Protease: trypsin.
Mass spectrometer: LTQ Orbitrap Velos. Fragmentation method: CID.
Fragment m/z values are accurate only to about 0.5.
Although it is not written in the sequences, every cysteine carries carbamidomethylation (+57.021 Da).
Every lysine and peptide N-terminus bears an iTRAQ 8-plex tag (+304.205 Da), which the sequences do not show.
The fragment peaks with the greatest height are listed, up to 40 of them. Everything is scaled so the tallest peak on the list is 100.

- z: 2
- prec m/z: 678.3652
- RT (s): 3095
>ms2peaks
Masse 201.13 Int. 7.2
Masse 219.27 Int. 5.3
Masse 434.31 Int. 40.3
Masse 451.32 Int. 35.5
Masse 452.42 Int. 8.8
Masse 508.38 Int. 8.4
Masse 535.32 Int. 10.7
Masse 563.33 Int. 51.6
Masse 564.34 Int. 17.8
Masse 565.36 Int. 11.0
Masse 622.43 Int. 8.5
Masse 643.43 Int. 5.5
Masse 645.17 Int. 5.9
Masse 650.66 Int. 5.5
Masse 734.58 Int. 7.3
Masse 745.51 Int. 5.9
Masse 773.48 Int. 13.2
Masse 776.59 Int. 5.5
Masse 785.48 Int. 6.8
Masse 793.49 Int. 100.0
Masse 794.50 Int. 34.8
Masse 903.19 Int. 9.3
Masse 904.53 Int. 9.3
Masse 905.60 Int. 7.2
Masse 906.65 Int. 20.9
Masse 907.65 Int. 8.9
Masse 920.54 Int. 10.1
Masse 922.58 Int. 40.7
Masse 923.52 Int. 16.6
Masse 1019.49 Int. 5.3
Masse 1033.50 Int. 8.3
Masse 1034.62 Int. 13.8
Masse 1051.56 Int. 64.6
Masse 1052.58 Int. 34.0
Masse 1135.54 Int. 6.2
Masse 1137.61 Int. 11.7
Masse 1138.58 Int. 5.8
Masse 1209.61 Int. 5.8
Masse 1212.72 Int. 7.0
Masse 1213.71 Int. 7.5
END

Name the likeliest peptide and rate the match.
EEPLFNFR [near certain]

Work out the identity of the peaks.
* 434.31 = b1+
* 535.32 = a2+
* 563.33 = b2+
* 564.34 = b2+ isotope
* 643.43 = b3-NH3+
* 745.51 = a4+
* 773.48 = b4+
* 776.59 = y6-NH3+
* 793.49 = y6+
* 794.50 = y6+ isotope
* 904.53 = y7-H2O+
* 920.54 = b5+
* 922.58 = y7+
* 923.52 = y7+ isotope
* 1034.62 = b6+

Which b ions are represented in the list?
b1, b2, b4, b5 and b6.

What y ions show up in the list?
y6 and y7.